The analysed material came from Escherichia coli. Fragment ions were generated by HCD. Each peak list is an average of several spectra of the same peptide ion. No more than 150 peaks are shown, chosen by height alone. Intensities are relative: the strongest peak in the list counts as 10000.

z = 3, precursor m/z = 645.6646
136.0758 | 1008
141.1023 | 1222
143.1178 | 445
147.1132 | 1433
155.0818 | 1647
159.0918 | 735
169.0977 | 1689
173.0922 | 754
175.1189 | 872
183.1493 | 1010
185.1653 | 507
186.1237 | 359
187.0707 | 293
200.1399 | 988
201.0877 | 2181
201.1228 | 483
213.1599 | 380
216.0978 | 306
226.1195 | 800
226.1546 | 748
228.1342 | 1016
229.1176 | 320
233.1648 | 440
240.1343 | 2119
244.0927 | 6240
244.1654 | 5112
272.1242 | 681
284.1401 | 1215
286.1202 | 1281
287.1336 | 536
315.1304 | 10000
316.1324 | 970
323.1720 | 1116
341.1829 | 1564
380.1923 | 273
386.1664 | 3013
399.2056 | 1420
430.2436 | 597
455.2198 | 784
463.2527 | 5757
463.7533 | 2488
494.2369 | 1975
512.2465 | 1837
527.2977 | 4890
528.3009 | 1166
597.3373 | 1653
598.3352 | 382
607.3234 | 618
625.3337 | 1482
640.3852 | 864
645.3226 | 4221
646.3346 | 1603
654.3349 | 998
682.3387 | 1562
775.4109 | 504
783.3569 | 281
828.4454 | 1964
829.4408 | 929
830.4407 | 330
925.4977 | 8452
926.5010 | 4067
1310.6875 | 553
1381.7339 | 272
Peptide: [Carbamyl]-AEAAPAATGGGIPGMLPWPK
Confidence: firm, 99%
Chemical formula: C87H135N23O25S; Calculated monoisotopic mass: 1933.9720 Da; Share of listed intensity explained: 77%; Bond coverage: 13 of 19; Stretches of unproven order: A1-E2, P5-A6, T8-G9, G10-I12, G14-M15
Fragment matches: 315.13: b3 | 925.50: y8 | 244.09: b2 | 463.25: y8^2 | 244.17: y2 | 527.30: y4 | 926.50: y8 iso1 | 386.17: b4 | 463.75: y8^2 iso1 | 201.09: int(EA) | 240.13: int(AAP) | 828.45: y7 | 169.10: int(AP) | 155.08: int(PG) | 341.18: int(PAAT) | 682.34: int(PGMLPW) | 147.11: y1 | 399.21: int(IPGM) | 286.12: int(PGM) | 141.10: int(AP-28) | 284.14: int(PW) | 528.30: y4 iso1 | 228.13: int(GGI) | 316.13: b3 iso1 | 829.44: y7 iso1 | 640.39: y5 | 455.22: int(PAATGG) | 173.09: int(AT) | 226.15: y2-18 | 159.09: W immonium | 272.12: int(EAA) | 430.24: y3 | 1310.69: y13 | 287.13: a3 | 775.41: y16^2 | 830.44: y7 iso2 | 216.10: a2 | 783.36: b9 | 1381.73: y14